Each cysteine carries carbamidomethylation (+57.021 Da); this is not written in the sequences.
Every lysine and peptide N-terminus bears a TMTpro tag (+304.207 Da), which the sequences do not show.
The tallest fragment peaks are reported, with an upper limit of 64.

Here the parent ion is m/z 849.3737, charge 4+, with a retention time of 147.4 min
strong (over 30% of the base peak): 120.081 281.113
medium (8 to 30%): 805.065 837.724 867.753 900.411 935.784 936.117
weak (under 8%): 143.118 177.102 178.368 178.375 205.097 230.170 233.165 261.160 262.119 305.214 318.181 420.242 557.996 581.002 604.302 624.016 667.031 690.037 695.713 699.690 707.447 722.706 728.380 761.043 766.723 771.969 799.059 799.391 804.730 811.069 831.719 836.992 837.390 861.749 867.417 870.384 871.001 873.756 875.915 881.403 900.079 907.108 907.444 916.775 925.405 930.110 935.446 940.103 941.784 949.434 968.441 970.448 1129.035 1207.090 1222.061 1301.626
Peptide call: DEKKEES[+79.9663]EES[+79.9663]DDDMGFGLFD
Est. probability: 0.90
Modified residues: phosphorylation on S7 and phosphorylation on S10
Formula: C120[13C]21H217N25[15N]6O58P2S
Calculated monoisotopic mass: 3393.4706 Da
Share of listed intensity explained: 40%
Bond coverage: 7 of 19
Order not fixed by the main ion series: E2-K4, S7-E9, S10-D13, M14-L18, F19-D20
Fragment matches:
281.113: y_2 +FD
420.242: b_1 +D
707.447: b_4²⁺ +EKK
771.969: b_5²⁺ +E
557.996: b_6³⁺ +E
699.690: b_9³⁺ +S[+79.9663]EE
870.384: b_13³⁺
871.001: b_7-H3PO4²⁺
262.119: internal-GFG
318.181: internal-FGL
120.081: immonium F
305.214: whole tag

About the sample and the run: Origin (species): Mus musculus. enzyme=trypsin. Which instrument and fragmentation? Orbitrap Fusion Lumos and HCD.